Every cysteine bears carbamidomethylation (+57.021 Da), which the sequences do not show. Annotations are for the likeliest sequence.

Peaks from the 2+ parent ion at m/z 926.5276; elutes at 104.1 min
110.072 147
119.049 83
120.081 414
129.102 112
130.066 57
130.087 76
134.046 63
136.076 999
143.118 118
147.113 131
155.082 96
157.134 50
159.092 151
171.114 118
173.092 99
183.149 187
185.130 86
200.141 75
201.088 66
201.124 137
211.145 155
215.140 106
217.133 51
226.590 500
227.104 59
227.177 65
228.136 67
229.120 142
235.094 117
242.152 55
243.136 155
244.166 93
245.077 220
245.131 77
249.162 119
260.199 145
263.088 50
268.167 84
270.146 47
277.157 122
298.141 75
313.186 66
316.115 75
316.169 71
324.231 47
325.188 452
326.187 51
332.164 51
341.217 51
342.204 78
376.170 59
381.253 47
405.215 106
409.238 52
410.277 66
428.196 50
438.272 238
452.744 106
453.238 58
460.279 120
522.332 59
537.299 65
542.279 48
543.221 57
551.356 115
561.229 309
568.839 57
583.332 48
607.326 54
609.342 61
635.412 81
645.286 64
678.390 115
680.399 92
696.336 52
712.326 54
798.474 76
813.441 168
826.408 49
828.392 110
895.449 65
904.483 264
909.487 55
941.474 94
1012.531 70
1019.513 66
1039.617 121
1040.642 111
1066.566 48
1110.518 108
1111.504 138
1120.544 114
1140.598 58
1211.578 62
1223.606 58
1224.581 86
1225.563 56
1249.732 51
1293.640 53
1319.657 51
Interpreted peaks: 134.046 y_1, 263.088 y_2, 376.170 y_3, 277.157 b_2, 405.215 b_3, 813.441 b_7, 1039.617 b_9, 1249.732 b_11, 245.077 y_2-H2O, 909.487 y_8-NH3, 249.162 a_2, 136.076 imm Y
Best hit: YIQPTPILLPINILED
Match confidence: 0.75
Observed mass: 1851.041 Da

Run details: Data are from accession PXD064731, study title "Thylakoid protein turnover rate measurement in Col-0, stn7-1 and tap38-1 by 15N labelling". Taxonomy: Arabidopsis thaliana. The sample: strain: Col-0; genotype: wild type; treatment: 15N metabolic labelling. Digested with trypsin. MS2 spectra: HCD, acquired on Orbitrap Exploris 240.